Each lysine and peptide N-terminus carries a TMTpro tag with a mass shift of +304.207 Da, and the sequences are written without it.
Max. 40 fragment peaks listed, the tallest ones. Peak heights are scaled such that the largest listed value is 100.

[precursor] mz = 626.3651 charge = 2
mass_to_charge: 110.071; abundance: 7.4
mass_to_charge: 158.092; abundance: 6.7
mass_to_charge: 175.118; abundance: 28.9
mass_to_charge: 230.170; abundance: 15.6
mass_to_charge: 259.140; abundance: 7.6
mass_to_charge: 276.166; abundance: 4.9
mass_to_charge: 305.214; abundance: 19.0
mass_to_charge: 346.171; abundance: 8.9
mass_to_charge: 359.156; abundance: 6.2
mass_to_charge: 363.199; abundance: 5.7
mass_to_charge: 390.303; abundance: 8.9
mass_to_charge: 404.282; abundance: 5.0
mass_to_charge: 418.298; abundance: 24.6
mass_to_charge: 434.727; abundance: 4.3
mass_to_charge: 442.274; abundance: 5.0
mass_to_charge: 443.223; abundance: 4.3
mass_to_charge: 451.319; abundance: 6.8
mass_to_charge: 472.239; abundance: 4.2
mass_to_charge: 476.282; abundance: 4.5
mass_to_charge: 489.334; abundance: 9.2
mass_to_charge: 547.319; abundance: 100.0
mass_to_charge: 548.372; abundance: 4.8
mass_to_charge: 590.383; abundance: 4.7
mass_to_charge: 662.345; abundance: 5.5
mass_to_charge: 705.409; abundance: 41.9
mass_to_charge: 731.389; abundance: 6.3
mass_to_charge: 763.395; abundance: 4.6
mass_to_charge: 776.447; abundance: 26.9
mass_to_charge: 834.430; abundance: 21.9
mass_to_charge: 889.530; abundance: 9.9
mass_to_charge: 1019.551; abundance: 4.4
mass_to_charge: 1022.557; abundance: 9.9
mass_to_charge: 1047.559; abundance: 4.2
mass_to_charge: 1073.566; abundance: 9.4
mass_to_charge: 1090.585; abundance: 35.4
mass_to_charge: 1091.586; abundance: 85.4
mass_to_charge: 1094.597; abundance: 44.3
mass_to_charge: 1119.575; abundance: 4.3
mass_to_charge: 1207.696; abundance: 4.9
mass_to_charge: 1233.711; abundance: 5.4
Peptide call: IATDALSTR 99%
PTMs: only the fixed ones
Mass error: +0.1 ppm
Explained intensity: 56%
Cleavages seen: 8 of 8
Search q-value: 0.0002
Protein match: Mast cell carboxypeptidase A (Cpa3, P15089)
Observed mass: 1250.716 Da
Ions assigned:
y1 175.118
y2 276.166
y3 363.199
y4 476.282
y5 547.319
y6 662.345
y7 763.395
y8 834.430
b1 418.298
b2 489.334
b3 590.383
b4 705.409
b5 776.447
b6 889.530
y1-NH3 158.092
y2-NH3 259.140
y3-NH3 346.171
a1 390.303
internal ATDA 359.156
cleaved tag 305.214

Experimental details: Species sampled: Mus musculus. Sample conditions: strain: C57BL/6J; genotype: wild type; mixed in run: ages 6, 15, 24 and 30 months. Digestion protease: trypsin. MS/MS acquired on Orbitrap Fusion Lumos.